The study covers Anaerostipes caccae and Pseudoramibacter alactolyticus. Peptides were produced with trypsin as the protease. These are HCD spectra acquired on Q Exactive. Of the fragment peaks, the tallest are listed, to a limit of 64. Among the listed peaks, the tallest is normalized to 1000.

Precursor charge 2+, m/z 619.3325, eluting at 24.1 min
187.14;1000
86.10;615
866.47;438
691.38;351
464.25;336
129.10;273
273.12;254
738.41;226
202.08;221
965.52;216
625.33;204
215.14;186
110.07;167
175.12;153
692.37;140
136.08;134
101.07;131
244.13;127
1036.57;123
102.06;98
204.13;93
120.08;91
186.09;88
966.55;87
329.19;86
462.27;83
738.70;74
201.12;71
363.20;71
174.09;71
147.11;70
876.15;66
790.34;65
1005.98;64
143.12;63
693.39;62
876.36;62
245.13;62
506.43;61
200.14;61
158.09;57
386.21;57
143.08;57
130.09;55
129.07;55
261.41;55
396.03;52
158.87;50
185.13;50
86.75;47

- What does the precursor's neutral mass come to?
  1236.650 Da, which is the difference m/z − 1.00728 multiplied by 2.

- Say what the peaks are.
  175.12 y1, 363.20 y3, 462.27 y4, 625.33 y5, 738.41 y6, 866.47 y7, 965.52 y8, 1036.57 y9, 202.08 b2, 273.12 b3, 158.09 y1-17, 174.09 a2, 245.13 a3, 86.10 Imm-L/I, 101.07 Imm-Q, 136.08 Imm-Y

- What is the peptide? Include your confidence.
  NSAVQIYVTSR, very high, 99%

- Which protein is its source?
  NAD-dependent epimerase/dehydratase domain-containing protein (ANACAC_02942, B0MHI0, Anaerostipes caccae), residues 25 to 35.

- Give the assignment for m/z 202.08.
  What appears at m/z 202.08 is b2, namely the first 2 residues (NS), charge 1+.

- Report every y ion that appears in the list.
  y1, y3, y4, y5, y6, y7, y8 and y9.

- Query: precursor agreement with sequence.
  A theoretical m/z of 619.3304 puts the error at +3.4 ppm.